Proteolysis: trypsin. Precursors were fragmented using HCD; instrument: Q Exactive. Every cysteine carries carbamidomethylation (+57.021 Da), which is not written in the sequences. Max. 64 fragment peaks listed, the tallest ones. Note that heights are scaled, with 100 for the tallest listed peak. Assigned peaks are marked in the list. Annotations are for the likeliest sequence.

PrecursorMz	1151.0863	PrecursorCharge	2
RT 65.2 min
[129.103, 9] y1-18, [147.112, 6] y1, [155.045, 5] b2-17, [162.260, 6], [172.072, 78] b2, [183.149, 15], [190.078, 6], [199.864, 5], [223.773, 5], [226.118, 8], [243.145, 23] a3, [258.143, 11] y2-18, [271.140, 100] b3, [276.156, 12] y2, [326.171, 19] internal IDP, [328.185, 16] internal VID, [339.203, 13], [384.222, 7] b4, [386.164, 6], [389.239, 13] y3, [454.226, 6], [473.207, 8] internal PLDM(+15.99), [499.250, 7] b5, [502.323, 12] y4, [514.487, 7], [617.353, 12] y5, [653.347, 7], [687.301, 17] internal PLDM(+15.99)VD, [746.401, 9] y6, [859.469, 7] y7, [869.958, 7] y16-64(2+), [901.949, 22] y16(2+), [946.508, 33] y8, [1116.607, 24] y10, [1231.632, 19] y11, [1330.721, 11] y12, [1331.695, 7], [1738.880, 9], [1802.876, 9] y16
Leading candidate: GNVIDPLDM(+15.99)VDGISLEDLLEK
Chance of being right: 99%
Mods: oxidation on M9; Formula: C99H165N23O37S; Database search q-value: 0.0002; Precursor neutral mass: 2300.158 Da; Order not shown by the fragments: G1-N2, P6-M9, G12-I13